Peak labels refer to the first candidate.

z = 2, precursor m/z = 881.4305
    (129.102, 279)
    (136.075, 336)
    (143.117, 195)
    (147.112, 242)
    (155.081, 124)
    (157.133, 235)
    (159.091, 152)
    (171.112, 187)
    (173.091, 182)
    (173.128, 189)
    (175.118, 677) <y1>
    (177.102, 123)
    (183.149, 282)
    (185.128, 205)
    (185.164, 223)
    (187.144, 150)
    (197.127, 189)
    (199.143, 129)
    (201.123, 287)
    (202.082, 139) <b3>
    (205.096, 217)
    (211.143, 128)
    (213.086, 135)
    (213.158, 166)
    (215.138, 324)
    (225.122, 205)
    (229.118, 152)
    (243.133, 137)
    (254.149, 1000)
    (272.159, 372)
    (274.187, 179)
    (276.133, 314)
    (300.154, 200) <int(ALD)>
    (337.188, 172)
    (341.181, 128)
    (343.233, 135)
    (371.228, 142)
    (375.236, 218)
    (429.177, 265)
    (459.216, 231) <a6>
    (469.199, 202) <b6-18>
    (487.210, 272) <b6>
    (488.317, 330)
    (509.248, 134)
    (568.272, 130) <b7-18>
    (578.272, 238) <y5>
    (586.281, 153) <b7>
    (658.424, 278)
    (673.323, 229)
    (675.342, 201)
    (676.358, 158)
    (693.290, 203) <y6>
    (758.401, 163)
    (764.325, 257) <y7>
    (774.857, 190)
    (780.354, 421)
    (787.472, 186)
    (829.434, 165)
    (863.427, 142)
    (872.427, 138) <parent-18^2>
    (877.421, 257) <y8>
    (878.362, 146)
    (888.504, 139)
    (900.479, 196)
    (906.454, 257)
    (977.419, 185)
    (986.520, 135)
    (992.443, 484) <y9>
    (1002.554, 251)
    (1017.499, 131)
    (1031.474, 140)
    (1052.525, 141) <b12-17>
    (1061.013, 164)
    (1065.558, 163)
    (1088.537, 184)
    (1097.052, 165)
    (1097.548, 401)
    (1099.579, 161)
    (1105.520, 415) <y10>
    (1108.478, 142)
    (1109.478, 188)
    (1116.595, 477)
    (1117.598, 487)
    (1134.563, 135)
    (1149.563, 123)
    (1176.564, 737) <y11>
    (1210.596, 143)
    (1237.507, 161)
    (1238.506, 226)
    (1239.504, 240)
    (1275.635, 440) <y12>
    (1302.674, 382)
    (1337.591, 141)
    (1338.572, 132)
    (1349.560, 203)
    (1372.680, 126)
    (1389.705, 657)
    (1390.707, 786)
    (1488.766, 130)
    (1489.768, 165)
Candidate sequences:
* SGGN(deam)GLVALDLADATAC(cam)R (prob. 85%)
Modifications: deamidation on N4 and carbamidomethylation on C17
Intensity explained: 22%
Neutral mass: 1760.846 Da

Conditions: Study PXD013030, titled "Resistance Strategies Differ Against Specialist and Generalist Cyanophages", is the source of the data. The study examines how naturally resistant marine Synechococcus cyanobacteria resist infection by specialist and generalist cyanophages, and whether resistance acts outside the cell (blocking entry) or inside it (arrest during infection). Proteomics was run on cyanobacterial cultures infected with cyanophages, plus an uninfected culture. Sample details: organism: Synechococcus; treatment: cyanophage infection. Proteins were subjected to digestion with trypsin. Precursors were fragmented using HCD; instrument: Q Exactive.